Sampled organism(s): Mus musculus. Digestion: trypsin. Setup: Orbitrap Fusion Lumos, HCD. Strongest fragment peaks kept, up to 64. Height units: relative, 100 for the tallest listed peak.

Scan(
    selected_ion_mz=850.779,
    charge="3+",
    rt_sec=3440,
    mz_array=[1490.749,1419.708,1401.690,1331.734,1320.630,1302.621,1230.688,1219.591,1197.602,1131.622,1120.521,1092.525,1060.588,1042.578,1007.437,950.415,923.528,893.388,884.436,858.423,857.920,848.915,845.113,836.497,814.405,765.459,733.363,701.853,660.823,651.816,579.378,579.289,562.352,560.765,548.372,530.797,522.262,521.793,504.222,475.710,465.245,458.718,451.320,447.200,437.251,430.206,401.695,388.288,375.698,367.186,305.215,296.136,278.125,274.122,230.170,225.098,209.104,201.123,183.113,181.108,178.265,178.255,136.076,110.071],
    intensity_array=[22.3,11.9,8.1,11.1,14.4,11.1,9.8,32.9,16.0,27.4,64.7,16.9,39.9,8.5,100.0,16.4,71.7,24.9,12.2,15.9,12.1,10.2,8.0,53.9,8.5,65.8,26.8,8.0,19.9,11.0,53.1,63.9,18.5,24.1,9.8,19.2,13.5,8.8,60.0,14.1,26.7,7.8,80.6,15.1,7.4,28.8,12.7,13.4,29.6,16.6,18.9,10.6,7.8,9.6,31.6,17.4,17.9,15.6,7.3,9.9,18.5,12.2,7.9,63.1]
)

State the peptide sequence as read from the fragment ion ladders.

The precursor ion at m/z 850.779 carries charge 3+, so its neutral mass is 2549.315 Da.

y series read C-terminus first; origin at water plus a proton (19.018):
y1 451.320: +432.302 = K(+304.21)
y2 579.378: +128.058 = Q
y3 765.459: +186.081 = W
y4 836.497: +71.038 = A
y5 923.528: +87.031 = S
y6 1060.588: +137.060 = H
y7 1131.622: +71.034 = A
y8 1230.688: +99.066 = V
y9 1331.734: +101.046 = T
Going from the last y ion to the whole peptide (MH+): 1218.59 = a gap (residues unknown)

b series, N-terminal end first, starting from the mass of a proton (1.007):
b1 465.245: +464.238 = C(+57.02) with the terminal +304.21
b2 522.262: +57.017 = G
b3 579.289: +57.027 = G
b5 733.363: +154.074 = possibly G + P
b6 893.388: +160.025 = C(+57.02)
b7 950.415: +57.027 = G
b8 1007.437: +57.022 = G
b9 1120.521: +113.084 = L/I
b10 1219.591: +99.070 = V
b11 1320.630: +101.039 = T
b12 1419.708: +99.078 = V
b13 1490.749: +71.041 = A

These singly charged ions give only part of the sequence: [+304.2071]-C[+57.0215]GG<gap 154.074>C[+57.0215]GGLVTVAHSAWQK[+304.2071]. Mass does not tell L from I, so L stands for either.

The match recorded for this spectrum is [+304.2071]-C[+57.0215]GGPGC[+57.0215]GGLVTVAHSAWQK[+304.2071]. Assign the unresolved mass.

PG accounts for the 154.074 gap (calc. 154.074).
Total: 2549.313 Da calculated, 2549.315 Da from the precursor.

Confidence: 0.99
Ions assigned: imm. H 110.071 | AH-CO internal 181.108 | VT-H2O internal 183.113 | VT internal 201.123 | AH internal 209.104 | HS internal 225.098 | AHS-H2O internal 278.125 | AHS internal 296.136 | cleaved tag 305.215 | a1 437.251 | y1 451.320 | b1 465.245 | y6-H2O++ 521.793 | b2 522.262 | y6++ 530.797 | y2-NH3 562.352 | b3 579.289 | y2 579.378 | b5 733.363 | y3 765.459 | b14++ 814.405 | y4 836.497 | b15-H2O++ 848.915 | b15++ 857.920 | b15++ isotope 858.423 | b16-H2O++ 884.436 | b6 893.388 | y5 923.528 | b7 950.415 | b8 1007.437 | y6-H2O 1042.578 | y6 1060.588 | a9 1092.525 | b9 1120.521 | y7 1131.622 | b10 1219.591 | y8 1230.688 | b11-H2O 1302.621 | b11 1320.630 | y9 1331.734 | b12-H2O 1401.690 | b12 1419.708 | b13 1490.749